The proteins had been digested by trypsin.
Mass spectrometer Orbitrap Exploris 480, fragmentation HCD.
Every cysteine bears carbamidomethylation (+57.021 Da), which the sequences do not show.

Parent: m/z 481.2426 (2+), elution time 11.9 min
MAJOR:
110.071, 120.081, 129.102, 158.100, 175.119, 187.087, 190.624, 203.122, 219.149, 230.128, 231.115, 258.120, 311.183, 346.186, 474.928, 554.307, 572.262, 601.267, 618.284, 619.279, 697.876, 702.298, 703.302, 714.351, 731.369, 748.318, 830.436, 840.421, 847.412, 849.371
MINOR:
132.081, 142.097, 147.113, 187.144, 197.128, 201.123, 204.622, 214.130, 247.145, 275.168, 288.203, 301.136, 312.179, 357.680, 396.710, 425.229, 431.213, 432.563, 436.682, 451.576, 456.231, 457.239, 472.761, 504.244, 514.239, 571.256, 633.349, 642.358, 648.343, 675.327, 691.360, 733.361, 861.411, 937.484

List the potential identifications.
MVLNNDQK - almost certain, 99%

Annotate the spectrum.
129.102 y1-H2O+
147.113 y1+
203.122 a2+
231.115 b2+
275.168 y2+
301.136 y5-NH3++
504.244 y4+
618.284 y5+
731.369 y6+
830.436 y7+

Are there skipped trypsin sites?
Count: 0.

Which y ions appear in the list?
y1, y2, y4, y5, y6 and y7.